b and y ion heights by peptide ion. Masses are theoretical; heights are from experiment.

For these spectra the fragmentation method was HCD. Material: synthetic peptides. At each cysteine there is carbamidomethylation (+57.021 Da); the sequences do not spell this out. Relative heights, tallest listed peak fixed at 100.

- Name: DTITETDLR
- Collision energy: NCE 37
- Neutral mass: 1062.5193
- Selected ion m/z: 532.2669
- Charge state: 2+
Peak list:
MZ:175.119; ab:15; ion:y1
MZ:217.082; ab:24; ion:b2
MZ:252.642; ab:1; ion:y4^2+
MZ:288.203; ab:100; ion:y2
MZ:330.166; ab:3; ion:b3
MZ:367.688; ab:1; ion:y6^2+
MZ:403.230; ab:4; ion:y3
MZ:424.230; ab:1; ion:y7^2+
MZ:431.214; ab:2; ion:b4
MZ:504.278; ab:15; ion:y4
MZ:560.256; ab:1; ion:b5
MZ:633.320; ab:19; ion:y5
MZ:734.368; ab:63; ion:y6
MZ:847.452; ab:14; ion:y7
//

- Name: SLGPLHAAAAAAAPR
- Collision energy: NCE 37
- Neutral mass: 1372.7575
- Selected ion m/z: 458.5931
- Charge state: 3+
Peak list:
MZ:175.119; ab:20; ion:y1
MZ:201.123; ab:24; ion:b2
MZ:258.145; ab:9; ion:b3
MZ:272.172; ab:23; ion:y2
MZ:343.209; ab:18; ion:y3
MZ:414.246; ab:43; ion:y4
MZ:453.749; ab:24; ion:y10^2+
MZ:485.283; ab:35; ion:y5
MZ:556.320; ab:23; ion:y6
MZ:558.817; ab:2; ion:y12^2+
MZ:587.328; ab:11; ion:y13^2+
MZ:605.341; ab:2; ion:b6
MZ:627.357; ab:37; ion:y7
MZ:676.378; ab:3; ion:b7
MZ:698.394; ab:78; ion:y8
MZ:747.415; ab:7; ion:b8
MZ:769.432; ab:100; ion:y9
MZ:818.452; ab:6; ion:b9
MZ:889.489; ab:3; ion:b10
MZ:906.490; ab:26; ion:y10
MZ:1019.574; ab:12; ion:y11
//

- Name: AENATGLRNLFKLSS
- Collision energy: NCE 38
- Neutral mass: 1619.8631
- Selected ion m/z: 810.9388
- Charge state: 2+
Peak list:
MZ:106.050; ab:5; ion:y1
MZ:193.082; ab:26; ion:y2
MZ:201.087; ab:100; ion:b2
MZ:306.166; ab:4; ion:y3
MZ:315.130; ab:88; ion:b3
MZ:386.167; ab:22; ion:b4
MZ:407.214; ab:2; ion:b8^2+
MZ:434.261; ab:22; ion:y4
MZ:464.236; ab:6; ion:b9^2+
MZ:487.215; ab:6; ion:b5
MZ:520.778; ab:6; ion:b10^2+
MZ:544.236; ab:4; ion:b6
MZ:581.329; ab:4; ion:y5
MZ:657.320; ab:2; ion:b7
MZ:658.359; ab:3; ion:b12^2+
MZ:714.902; ab:47; ion:b13^2+
MZ:758.418; ab:7; ion:b14^2+
MZ:813.421; ab:20; ion:b8
MZ:927.464; ab:49; ion:b9
MZ:964.557; ab:5; ion:y8
MZ:1040.548; ab:49; ion:b10
MZ:1077.641; ab:3; ion:y9
MZ:1134.663; ab:20; ion:y10
MZ:1187.617; ab:75; ion:b11
MZ:1235.711; ab:24; ion:y11
MZ:1306.748; ab:9; ion:y12
MZ:1315.712; ab:35; ion:b12
MZ:1420.791; ab:10; ion:y13
//

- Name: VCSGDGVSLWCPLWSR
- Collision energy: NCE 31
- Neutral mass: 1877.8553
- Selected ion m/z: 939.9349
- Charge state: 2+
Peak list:
MZ:175.119; ab:13; ion:y1
MZ:260.106; ab:27; ion:b2
MZ:262.151; ab:23; ion:y2
MZ:347.138; ab:4; ion:b3
MZ:448.230; ab:17; ion:y3
MZ:519.187; ab:7; ion:b5
MZ:561.314; ab:4; ion:y4
MZ:576.208; ab:14; ion:b6
MZ:658.367; ab:66; ion:y5
MZ:675.277; ab:6; ion:b7
MZ:738.359; ab:13; ion:y12^2+
MZ:762.309; ab:1; ion:b8
MZ:818.398; ab:65; ion:y6
MZ:875.393; ab:3; ion:b9
MZ:1061.472; ab:4; ion:b10
MZ:1117.561; ab:30; ion:y8
MZ:1204.593; ab:100; ion:y9
MZ:1221.503; ab:1; ion:b11
MZ:1303.662; ab:9; ion:y10
MZ:1360.683; ab:22; ion:y11
MZ:1475.710; ab:7; ion:y12
MZ:1532.731; ab:9; ion:y13
MZ:1619.763; ab:16; ion:y14
//

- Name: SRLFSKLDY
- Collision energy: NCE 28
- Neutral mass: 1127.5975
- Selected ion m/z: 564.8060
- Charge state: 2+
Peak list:
MZ:182.081; ab:10; ion:y1
MZ:244.140; ab:3; ion:b2
MZ:296.166; ab:1; ion:b5^2+
MZ:297.108; ab:28; ion:y2
MZ:357.224; ab:2; ion:b3
MZ:360.214; ab:4; ion:b6^2+
MZ:410.192; ab:4; ion:y3
MZ:416.756; ab:25; ion:b7^2+
MZ:443.239; ab:1; ion:y7^2+
MZ:474.269; ab:100; ion:b8^2+
MZ:504.293; ab:6; ion:b4
MZ:538.287; ab:2; ion:y4
MZ:591.325; ab:6; ion:b5
MZ:625.319; ab:2; ion:y5
MZ:719.420; ab:14; ion:b6
MZ:772.388; ab:1; ion:y6
MZ:832.504; ab:10; ion:b7
MZ:885.472; ab:1; ion:y7
MZ:947.531; ab:1; ion:b8
//

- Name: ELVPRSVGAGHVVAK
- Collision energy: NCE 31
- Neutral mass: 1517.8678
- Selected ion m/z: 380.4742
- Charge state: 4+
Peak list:
MZ:147.113; ab:33; ion:y1
MZ:159.113; ab:4; ion:y3^2+
MZ:218.150; ab:25; ion:y2
MZ:243.134; ab:8; ion:b2
MZ:277.176; ab:17; ion:y5^2+
MZ:305.687; ab:12; ion:y6^2+
MZ:317.218; ab:17; ion:y3
MZ:342.202; ab:4; ion:b3
MZ:360.881; ab:4; ion:y11^3+
MZ:369.716; ab:12; ion:y8^2+
MZ:393.232; ab:100; ion:y12^3+
MZ:416.287; ab:21; ion:y4
MZ:426.254; ab:13; ion:y13^3+
MZ:439.255; ab:1; ion:b4
MZ:458.261; ab:1; ion:b14^3+
MZ:540.817; ab:2; ion:y11^2+
MZ:589.344; ab:16; ion:y12^2+
MZ:610.367; ab:9; ion:y6
MZ:681.404; ab:2; ion:y7
MZ:738.426; ab:4; ion:y8
//

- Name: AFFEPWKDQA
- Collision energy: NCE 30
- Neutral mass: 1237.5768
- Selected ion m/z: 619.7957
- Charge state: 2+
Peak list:
MZ:218.114; ab:2; ion:y2
MZ:219.113; ab:54; ion:b2
MZ:366.181; ab:25; ion:b3
MZ:372.687; ab:31; ion:y6^2+
MZ:461.235; ab:19; ion:y4
MZ:495.224; ab:9; ion:b4
MZ:647.315; ab:8; ion:y5
MZ:744.367; ab:100; ion:y6
MZ:873.410; ab:14; ion:y7
MZ:1020.479; ab:13; ion:y8
MZ:1021.478; ab:9; ion:b8
//

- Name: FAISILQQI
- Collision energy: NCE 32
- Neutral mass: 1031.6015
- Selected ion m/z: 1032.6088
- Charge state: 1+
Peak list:
MZ:132.102; ab:10; ion:y1
MZ:219.113; ab:84; ion:b2
MZ:260.160; ab:49; ion:y2
MZ:332.197; ab:62; ion:b3
MZ:388.219; ab:11; ion:y3
MZ:419.229; ab:100; ion:b4
MZ:532.313; ab:55; ion:b5
MZ:645.397; ab:12; ion:b6
MZ:814.503; ab:9; ion:y7
//

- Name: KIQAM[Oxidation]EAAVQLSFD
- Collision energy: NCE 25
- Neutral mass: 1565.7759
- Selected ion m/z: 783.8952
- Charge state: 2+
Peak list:
MZ:134.045; ab:4; ion:y1
MZ:242.186; ab:5; ion:b2
MZ:281.113; ab:100; ion:y2
MZ:368.145; ab:38; ion:y3
MZ:370.245; ab:8; ion:b3
MZ:430.221; ab:22; ion:b8^2+
MZ:479.755; ab:45; ion:b9^2+
MZ:481.229; ab:31; ion:y4
MZ:543.784; ab:63; ion:b10^2+
MZ:588.317; ab:9; ion:b5
MZ:600.326; ab:52; ion:b11^2+
MZ:609.288; ab:37; ion:y5
MZ:643.842; ab:49; ion:b12^2+
MZ:708.356; ab:35; ion:y6
MZ:717.360; ab:28; ion:b6
MZ:788.397; ab:19; ion:b7
MZ:859.434; ab:64; ion:b8
MZ:958.503; ab:99; ion:b9
MZ:1086.561; ab:70; ion:b10
MZ:1199.645; ab:40; ion:b11
MZ:1286.677; ab:28; ion:b12
//

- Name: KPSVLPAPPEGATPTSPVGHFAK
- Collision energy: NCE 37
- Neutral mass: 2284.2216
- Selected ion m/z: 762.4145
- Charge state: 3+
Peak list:
MZ:147.113; ab:26; ion:y1
MZ:157.097; ab:9; ion:b3^2+
MZ:218.150; ab:11; ion:y2
MZ:226.155; ab:16; ion:b2
MZ:313.187; ab:8; ion:b3
MZ:365.218; ab:16; ion:y3
MZ:378.214; ab:11; ion:y7^2+
MZ:412.255; ab:7; ion:b4
MZ:502.277; ab:13; ion:y4
MZ:520.780; ab:11; ion:y10^2+
MZ:525.340; ab:33; ion:b5
MZ:537.303; ab:6; ion:b11^2+
MZ:559.299; ab:28; ion:y5
MZ:658.367; ab:6; ion:y6
MZ:693.429; ab:100; ion:b7
MZ:748.381; ab:6; ion:y15^2+
MZ:755.420; ab:47; ion:y7
MZ:796.907; ab:16; ion:y16^2+
MZ:842.452; ab:32; ion:y8
MZ:943.500; ab:22; ion:y9
MZ:1040.552; ab:71; ion:y10
MZ:1073.599; ab:7; ion:b11
MZ:1141.600; ab:7; ion:y11
MZ:1144.636; ab:15; ion:b12
MZ:1245.684; ab:8; ion:b13
MZ:1269.659; ab:6; ion:y13
//

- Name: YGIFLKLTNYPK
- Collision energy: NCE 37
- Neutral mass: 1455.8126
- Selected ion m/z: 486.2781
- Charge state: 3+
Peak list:
MZ:147.113; ab:21; ion:y1
MZ:221.092; ab:21; ion:b2
MZ:244.166; ab:100; ion:y2
MZ:334.176; ab:9; ion:b3
MZ:407.229; ab:20; ion:y3
MZ:432.253; ab:16; ion:y7^2+
MZ:481.245; ab:1; ion:b4
MZ:488.795; ab:7; ion:y8^2+
MZ:521.272; ab:13; ion:y4
MZ:562.329; ab:13; ion:y9^2+
MZ:618.871; ab:1; ion:y10^2+
MZ:622.320; ab:37; ion:y5
MZ:647.382; ab:5; ion:y11^2+
MZ:735.404; ab:60; ion:y6
MZ:835.508; ab:2; ion:b7
MZ:863.499; ab:48; ion:y7
MZ:976.583; ab:19; ion:y8
MZ:1123.651; ab:9; ion:y9
//

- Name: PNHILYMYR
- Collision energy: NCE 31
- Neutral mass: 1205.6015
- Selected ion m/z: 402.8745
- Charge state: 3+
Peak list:
MZ:175.119; ab:32; ion:y1
MZ:231.627; ab:4; ion:b4^2+
MZ:338.182; ab:31; ion:y2
MZ:349.162; ab:87; ion:b3
MZ:462.246; ab:37; ion:b4
MZ:469.223; ab:56; ion:y3
MZ:575.330; ab:14; ion:b5
MZ:632.286; ab:100; ion:y4
MZ:745.370; ab:30; ion:y5
MZ:858.454; ab:7; ion:y6
//

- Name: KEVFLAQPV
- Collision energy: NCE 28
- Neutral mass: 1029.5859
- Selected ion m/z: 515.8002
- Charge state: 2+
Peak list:
MZ:118.086; ab:2; ion:y1
MZ:215.139; ab:100; ion:y2
MZ:258.145; ab:1; ion:b2
MZ:309.186; ab:1; ion:b5^2+
MZ:343.198; ab:1; ion:y3
MZ:344.705; ab:3; ion:b6^2+
MZ:357.213; ab:3; ion:b3
MZ:408.734; ab:1; ion:b7^2+
MZ:457.261; ab:1; ion:b8^2+
MZ:504.282; ab:3; ion:b4
MZ:617.366; ab:12; ion:b5
MZ:688.403; ab:12; ion:b6
MZ:816.461; ab:38; ion:b7
//

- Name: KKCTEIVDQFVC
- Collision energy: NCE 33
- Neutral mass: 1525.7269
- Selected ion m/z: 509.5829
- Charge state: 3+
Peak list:
MZ:129.102; ab:7; ion:b2^2+
MZ:179.048; ab:100; ion:y1
MZ:257.197; ab:1; ion:b2
MZ:278.117; ab:9; ion:y2
MZ:380.705; ab:1; ion:b6^2+
MZ:417.228; ab:1; ion:b3
MZ:425.185; ab:1; ion:y3
MZ:430.239; ab:3; ion:b7^2+
MZ:487.752; ab:5; ion:b8^2+
MZ:551.782; ab:10; ion:b9^2+
MZ:625.316; ab:4; ion:b10^2+
MZ:647.318; ab:3; ion:b5
MZ:674.850; ab:1; ion:b11^2+
MZ:760.402; ab:3; ion:b6
MZ:859.471; ab:2; ion:b7
MZ:974.498; ab:2; ion:b8
MZ:1102.556; ab:3; ion:b9
MZ:1249.625; ab:1; ion:b10
//